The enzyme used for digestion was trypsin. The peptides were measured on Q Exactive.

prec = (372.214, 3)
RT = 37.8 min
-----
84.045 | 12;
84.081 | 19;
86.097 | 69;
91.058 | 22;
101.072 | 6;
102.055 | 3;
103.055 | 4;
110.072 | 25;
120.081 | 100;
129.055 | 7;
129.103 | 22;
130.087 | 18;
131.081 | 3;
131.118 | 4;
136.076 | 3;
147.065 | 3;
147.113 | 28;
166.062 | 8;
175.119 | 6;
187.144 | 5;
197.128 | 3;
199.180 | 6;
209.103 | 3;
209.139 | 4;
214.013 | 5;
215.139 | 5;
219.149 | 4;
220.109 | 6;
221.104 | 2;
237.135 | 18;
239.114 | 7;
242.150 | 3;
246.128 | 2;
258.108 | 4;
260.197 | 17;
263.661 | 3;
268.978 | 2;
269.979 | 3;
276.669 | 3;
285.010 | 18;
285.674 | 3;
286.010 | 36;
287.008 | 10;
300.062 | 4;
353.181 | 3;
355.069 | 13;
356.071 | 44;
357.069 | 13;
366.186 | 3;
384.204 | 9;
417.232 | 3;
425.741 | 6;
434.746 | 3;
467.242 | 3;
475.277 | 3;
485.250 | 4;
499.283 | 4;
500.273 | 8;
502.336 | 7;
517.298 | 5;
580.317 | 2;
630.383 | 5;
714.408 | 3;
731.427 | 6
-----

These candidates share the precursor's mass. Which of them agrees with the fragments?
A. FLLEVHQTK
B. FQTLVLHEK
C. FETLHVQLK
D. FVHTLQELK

D

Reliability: 99%
Peaks accounted for:
- immonium E-H2O, 84.045
- immonium K-NH3, 84.081
- immonium L/I, 86.097
- immonium Q, 101.072
- immonium E, 102.055
- immonium H, 110.072
- immonium F, 120.081
- y1-H2O, 129.103
- y1-NH3, 130.087
- y1, 147.113
- int(TL-CO), 187.144
- int(TL-H2O), 197.128
- int(VH-CO), 209.139
- int(TL), 215.139
- a2, 219.149
- int(HT-H2O), 221.104
- int(VH), 237.135
- int(HT), 239.114
- int(LQ), 242.150
- int(QE), 258.108
- y2, 260.197
- b3, 384.204
- y7-H2O 2+, 425.741
- y7 2+, 434.746
- b4-H2O, 467.242
- y8-H2O 2+, 475.277
- b4, 485.250
- y4-H2O, 499.283
- y4-NH3, 500.273
- y4, 517.298
- b5-H2O, 580.317
- y5, 630.383
- y6-NH3, 714.408
- y6, 731.427